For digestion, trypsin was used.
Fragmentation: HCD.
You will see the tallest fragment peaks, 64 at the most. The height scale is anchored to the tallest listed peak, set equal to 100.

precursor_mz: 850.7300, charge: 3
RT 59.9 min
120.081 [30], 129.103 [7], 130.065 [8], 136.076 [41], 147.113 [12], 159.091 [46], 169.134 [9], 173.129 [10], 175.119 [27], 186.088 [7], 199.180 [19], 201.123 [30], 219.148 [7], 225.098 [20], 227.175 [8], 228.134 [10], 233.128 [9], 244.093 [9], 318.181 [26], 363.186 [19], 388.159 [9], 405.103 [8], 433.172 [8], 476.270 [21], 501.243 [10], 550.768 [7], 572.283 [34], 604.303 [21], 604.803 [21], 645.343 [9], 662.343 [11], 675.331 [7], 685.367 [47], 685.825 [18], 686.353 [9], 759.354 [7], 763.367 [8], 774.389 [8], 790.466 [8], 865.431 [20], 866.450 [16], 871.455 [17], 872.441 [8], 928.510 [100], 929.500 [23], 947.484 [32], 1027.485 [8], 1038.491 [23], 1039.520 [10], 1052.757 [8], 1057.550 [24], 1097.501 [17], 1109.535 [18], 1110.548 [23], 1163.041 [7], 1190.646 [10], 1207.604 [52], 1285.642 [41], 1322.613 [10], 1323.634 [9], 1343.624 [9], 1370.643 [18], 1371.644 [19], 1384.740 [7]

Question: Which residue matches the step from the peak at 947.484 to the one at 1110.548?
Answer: The spacing of 163.064 matches tyrosine (Y), whose residue mass is 163.063.

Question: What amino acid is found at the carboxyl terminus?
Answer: Residue: lysine (K).

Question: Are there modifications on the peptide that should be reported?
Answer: Nope.

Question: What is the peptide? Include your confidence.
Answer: SHYLALWNNEDPYGDIWLTDK (0.90)

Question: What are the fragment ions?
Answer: [(147.113, "y1 +K"), (363.186, "y3 +TD"), (476.270, "y4 +L"), (662.343, "y5 +W"), (947.484, "y8 +GDI"), (1110.548, "y9 +Y"), (1207.604, "y10 +P"), (604.303, "y10^2"), (1322.613, "y11 +D"), (225.098, "b2 +SH"), (388.159, "b3 +Y"), (501.243, "b4 +L"), (572.283, "b5 +A"), (685.367, "b6 +L"), (871.455, "b7 +W"), (1343.624, "b11"), (129.103, "y1-18"), (872.441, "y7-18"), (433.172, "int(DPYG)"), (136.076, "Y immonium"), (159.091, "W immonium"), (604.803, "y10^2 13C")]

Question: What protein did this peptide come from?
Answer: RPA-related protein RADX (RADX, Q6NSI4), residues 186 to 206.

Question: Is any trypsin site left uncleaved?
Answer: Count: 0.

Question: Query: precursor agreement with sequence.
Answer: Computed m/z 850.7360, giving -7.1 ppm error.